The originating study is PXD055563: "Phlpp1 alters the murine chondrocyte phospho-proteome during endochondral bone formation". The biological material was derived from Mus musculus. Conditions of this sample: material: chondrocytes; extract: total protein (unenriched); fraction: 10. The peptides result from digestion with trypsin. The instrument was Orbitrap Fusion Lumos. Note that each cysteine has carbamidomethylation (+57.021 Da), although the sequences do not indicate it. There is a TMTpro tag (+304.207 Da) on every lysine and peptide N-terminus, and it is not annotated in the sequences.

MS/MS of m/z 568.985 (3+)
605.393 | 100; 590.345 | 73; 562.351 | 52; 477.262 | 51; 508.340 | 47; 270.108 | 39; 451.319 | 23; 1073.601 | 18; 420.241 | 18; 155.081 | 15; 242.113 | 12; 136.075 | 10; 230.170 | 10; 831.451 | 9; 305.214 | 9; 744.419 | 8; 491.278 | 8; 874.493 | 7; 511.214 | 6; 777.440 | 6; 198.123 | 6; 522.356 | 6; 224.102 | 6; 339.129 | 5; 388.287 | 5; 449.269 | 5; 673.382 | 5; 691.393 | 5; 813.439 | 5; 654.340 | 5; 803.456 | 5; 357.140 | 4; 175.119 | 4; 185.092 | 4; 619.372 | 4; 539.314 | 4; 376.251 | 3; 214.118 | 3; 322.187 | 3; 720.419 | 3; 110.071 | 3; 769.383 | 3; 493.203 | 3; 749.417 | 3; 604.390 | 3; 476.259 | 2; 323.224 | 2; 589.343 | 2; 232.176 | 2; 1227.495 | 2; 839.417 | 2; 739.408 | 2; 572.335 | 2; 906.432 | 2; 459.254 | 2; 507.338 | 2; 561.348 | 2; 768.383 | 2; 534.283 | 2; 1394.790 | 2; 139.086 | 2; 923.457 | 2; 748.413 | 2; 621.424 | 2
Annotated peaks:
155.081 → internal PG
185.092 → internal SP
224.102 → internal PGS-H2O
242.113 → internal PGS
270.108 → internal PGD
305.214 → cleaved tag
357.140 → internal SPGD
420.241 → b1
449.269 → a2
451.319 → y1
459.254 → b2-H2O
477.262 → b2
508.340 → y2
511.214 → internal PGSPGD
562.351 → a3
572.335 → b3-H2O
590.345 → b3
605.393 → y3
720.419 → y4
744.419 → b5
777.440 → y5
803.456 → a6
813.439 → b6-H2O
831.451 → b6
874.493 → y6
Candidate: DGIPGSPGDPGK
Probability correct: 99%
Lower-ranked matches: nothing close
Elemental formula: C62[13C]14H123N15[15N]4O24
Monoisotopic mass: 1703.9339 Da
Share of listed intensity explained: 77%
Bonds covered: 10 of 11
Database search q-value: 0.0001
Species: Mus musculus
Neutral mass: 1703.933 Da